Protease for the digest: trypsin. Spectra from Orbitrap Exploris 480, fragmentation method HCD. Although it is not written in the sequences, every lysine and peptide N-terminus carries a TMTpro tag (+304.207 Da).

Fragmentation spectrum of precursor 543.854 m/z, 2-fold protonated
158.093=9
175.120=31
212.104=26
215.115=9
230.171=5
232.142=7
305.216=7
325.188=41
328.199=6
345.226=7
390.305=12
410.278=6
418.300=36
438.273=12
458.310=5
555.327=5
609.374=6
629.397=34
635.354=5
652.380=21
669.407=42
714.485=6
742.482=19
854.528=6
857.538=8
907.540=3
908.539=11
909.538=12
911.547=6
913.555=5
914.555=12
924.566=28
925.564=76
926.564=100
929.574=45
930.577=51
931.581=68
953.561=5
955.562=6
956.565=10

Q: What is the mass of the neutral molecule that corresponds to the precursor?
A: 1085.693 Da. Working: subtract the proton mass 1.00728 from the m/z, then multiply by 2.

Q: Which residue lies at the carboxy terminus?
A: R = arginine.

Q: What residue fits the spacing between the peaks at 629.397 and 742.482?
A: Gap of 113.085 observed, consistent with residue mass 113.084 for leucine or isoleucine (L/I).

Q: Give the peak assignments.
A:
ion	m/z
y1-NH3	158.093
y1	175.120
y2-NH3	215.115
y2	232.142
cleaved tag	305.216
int(PNL)	325.188
y3-NH3	328.199
y3	345.226
a1	390.305
b1	418.300
int(PNLL)	438.273
y4	458.310
y5-NH3	555.327
b3	629.397
y6-NH3	652.380
y6	669.407
a4	714.485
b4	742.482

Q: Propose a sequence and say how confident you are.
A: LPNLLGR (prob. 0.99)

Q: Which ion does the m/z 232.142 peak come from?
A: The peak at m/z 232.142 is assigned to y2, which represents the last 2 residues (GR), charge 1+.

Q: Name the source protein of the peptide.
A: Sorting and assembly machinery component 50 homolog (Samm50, Q8BGH2), residues 149 to 155.

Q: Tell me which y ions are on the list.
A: y1, y2, y3, y4 and y6.

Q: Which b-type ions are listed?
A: b1, b3 and b4.